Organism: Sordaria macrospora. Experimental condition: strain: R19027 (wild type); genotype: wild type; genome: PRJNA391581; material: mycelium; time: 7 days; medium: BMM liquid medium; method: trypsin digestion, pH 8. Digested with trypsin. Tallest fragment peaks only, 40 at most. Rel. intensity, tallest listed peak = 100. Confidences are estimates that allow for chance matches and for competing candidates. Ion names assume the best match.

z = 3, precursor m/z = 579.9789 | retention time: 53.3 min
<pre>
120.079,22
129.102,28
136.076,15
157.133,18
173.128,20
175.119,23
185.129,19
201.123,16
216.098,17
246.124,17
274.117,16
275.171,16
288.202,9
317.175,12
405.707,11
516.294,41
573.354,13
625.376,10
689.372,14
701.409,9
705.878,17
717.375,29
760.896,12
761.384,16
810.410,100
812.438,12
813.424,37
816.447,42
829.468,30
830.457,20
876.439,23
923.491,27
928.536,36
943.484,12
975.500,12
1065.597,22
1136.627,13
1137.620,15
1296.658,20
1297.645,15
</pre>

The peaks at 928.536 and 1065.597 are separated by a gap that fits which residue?
gap=137.061; residue=histidine (H); residue mass=137.059

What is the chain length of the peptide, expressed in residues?
14 residues.

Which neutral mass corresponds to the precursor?
It comes to 1736.915 Da, via (m/z − 1.00728) × 3.

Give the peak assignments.
a2 = 173.13, y1 = 175.12, b2 = 201.12, y2 = 288.20, y4 = 573.35, y5 = 701.41, y12-NH3²⁺ = 760.90, y6-NH3 = 812.44, y6 = 829.47, y7 = 928.54, y8 = 1065.60, y9 = 1136.63, y9 iso1 = 1137.62, y10 = 1296.66

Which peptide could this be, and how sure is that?
LSQLC(cam)AHVQQWVLR
Estimated confidence: 99%
Could also be: none close

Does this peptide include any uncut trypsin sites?
No missed sites.

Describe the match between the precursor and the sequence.
+0.2 ppm, based on a calculated m/z of 579.9788.